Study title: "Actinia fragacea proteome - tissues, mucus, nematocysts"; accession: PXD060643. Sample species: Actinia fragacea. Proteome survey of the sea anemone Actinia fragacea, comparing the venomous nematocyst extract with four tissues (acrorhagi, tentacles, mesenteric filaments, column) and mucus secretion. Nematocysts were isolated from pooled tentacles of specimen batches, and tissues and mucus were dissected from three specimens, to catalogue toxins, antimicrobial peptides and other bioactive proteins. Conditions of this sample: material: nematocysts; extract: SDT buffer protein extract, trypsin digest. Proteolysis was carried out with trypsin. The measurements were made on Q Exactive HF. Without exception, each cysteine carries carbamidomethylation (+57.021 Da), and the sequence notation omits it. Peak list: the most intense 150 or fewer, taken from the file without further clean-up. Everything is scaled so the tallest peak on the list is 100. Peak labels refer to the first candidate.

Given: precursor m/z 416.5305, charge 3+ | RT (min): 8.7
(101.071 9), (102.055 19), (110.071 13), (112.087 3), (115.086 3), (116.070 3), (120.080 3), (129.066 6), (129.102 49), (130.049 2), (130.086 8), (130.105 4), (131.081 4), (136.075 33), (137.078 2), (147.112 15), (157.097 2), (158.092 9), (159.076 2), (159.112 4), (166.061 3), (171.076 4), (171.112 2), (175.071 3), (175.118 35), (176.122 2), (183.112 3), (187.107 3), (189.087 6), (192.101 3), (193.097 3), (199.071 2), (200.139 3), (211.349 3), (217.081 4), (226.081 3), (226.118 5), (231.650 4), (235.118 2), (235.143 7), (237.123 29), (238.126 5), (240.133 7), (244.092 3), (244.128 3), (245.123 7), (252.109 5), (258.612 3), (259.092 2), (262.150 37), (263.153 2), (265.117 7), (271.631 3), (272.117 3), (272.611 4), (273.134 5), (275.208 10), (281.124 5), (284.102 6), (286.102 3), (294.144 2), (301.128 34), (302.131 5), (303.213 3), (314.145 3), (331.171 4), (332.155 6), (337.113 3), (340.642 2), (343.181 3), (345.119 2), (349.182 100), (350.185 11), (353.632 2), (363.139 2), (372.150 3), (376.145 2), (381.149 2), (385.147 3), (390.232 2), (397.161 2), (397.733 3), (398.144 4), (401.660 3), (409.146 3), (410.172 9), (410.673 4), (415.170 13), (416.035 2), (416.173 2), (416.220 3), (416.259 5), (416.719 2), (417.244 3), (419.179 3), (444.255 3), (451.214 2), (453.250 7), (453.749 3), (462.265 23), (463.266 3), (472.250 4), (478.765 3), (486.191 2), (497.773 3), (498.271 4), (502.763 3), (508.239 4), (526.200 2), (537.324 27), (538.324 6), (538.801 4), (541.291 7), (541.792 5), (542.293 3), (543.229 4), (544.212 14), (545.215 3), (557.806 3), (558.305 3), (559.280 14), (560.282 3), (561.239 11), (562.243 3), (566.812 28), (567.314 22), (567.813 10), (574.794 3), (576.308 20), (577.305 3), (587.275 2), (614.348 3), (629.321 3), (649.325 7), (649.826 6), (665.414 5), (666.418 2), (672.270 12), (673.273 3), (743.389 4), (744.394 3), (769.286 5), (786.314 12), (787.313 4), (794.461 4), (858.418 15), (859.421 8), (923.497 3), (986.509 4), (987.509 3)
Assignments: 175.118 (y1+), 262.150 (y2+), 349.182 (y3+), 462.265 (y4+), 576.308 (y5+), 301.128 (b2+), 544.212 (b4+), 272.611 (b4++), 672.270 (b5+), 786.314 (b6+), 158.092 (y1-NH3+), 245.123 (y2-NH3+), 331.171 (y3-H2O+), 332.155 (y3-NH3+), 444.255 (y4-H2O+), 559.280 (y5-NH3+), 397.161 (b3-H2O+), 398.144 (b3-NH3+), 526.200 (b4-H2O+), 769.286 (b6-NH3+), 385.147 (b6-NH3++), 273.134 (a2+), 175.071 (internal-SS), 226.081 (internal-NE-H2O), 244.092 (internal-NE), 252.109 (internal-HN), 363.139 (internal-HNE-H2O), 372.150 (internal-NEQ), 381.149 (internal-HNE), 486.191 (internal-NEQN), 101.071 (Q immonium), 102.055 (E immonium), 110.071 (H immonium), 112.087 (R-NH3 immonium), 136.075 (Y immonium), 137.078 (Y immonium isotope), 176.122 (y1+ isotope), 263.153 (y2+ isotope), 302.131 (b2+ isotope), 350.185 (y3+ isotope), 463.266 (y4+ isotope), 545.215 (b4+ isotope), 560.282 (y5-NH3+ isotope), 673.273 (b5+ isotope), 787.313 (b6+ isotope)
Possible peptides:
1. YHNEQNLSSR	very high, 99%
PTMs: none; Explained intensity: 46%; Cleavages seen: 7 of 9; Observed mass: 1246.570 Da